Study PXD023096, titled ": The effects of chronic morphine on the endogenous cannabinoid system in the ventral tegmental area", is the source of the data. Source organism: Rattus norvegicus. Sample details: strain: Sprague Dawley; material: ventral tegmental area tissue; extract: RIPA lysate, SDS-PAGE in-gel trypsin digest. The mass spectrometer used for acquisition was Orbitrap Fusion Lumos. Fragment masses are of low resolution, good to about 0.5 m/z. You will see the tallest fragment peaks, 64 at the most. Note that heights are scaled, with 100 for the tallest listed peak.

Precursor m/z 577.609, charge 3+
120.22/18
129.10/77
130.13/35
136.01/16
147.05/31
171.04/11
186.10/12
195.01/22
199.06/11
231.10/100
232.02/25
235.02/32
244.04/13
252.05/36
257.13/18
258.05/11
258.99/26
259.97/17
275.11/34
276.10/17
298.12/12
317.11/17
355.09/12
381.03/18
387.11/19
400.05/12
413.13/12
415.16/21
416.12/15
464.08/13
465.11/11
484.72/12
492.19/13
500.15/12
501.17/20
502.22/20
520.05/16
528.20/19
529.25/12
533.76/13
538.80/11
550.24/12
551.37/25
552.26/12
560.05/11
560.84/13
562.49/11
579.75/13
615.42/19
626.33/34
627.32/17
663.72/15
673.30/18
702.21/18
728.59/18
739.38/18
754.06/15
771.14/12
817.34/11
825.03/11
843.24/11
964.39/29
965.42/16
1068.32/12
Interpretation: (-nh3)-QFQDAGHFDAENIKK
Posterior probability: 99%
Molecular formula: C77H111N21O25
Calculated monoisotopic mass: 1729.8060 Da
Species: Rattus norvegicus
Fragment matches:
129.10 → y1-18
147.05 → y1
231.10 → a2
252.05 → y4(2+) or b4(2+)
257.13 → y2-18
258.99 → b2
275.11 → y2
387.11 → b3
502.22 → y4
551.37 → y9(2+)
579.75 → y10(2+)
615.42 → y11(2+) or b11(2+)
702.21 → y6
817.34 → y7
964.39 → y8
965.42 → y8 isotope